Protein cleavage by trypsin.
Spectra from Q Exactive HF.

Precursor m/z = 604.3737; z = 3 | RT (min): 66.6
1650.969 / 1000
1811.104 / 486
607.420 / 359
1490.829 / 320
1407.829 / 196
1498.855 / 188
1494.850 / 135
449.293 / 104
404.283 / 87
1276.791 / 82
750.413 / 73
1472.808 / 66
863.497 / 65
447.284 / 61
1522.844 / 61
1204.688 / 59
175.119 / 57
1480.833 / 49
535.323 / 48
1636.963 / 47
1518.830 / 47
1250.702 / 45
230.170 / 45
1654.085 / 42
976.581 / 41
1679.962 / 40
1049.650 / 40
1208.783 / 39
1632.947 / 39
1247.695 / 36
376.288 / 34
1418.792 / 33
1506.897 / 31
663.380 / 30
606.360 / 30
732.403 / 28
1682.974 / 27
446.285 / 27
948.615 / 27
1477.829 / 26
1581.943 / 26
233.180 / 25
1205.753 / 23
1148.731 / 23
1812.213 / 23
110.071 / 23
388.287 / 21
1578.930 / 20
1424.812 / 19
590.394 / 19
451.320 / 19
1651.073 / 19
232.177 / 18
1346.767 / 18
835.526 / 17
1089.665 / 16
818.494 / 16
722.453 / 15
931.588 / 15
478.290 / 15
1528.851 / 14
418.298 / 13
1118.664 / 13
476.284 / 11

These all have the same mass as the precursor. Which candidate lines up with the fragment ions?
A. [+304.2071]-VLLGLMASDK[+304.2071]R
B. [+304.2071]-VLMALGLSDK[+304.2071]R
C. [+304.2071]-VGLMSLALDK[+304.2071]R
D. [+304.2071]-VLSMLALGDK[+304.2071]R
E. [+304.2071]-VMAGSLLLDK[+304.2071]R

It is E, [+304.2071]-VMAGSLLLDK[+304.2071]R. Count of matched b and y ions: 9 for A, 8 for B, 10 for C, 8 for D and 18 for E.

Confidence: confident
Fragment ions: 175.119 = y1; 376.288 = a1; 404.283 = b1; 535.323 = b2; 590.394 = y2-NH3; 606.360 = b3; 607.420 = y2; 663.380 = b4; 722.453 = y3; 732.403 = b5-H2O; 750.413 = b5; 835.526 = y4; 863.497 = b6; 931.588 = y5-NH3; 948.615 = y5; 976.581 = b7; 1089.665 = b8; 1148.731 = y7; 1204.688 = b9; 1205.753 = y8; 1276.791 = y9; 1407.829 = y10; 1811.104 = precursor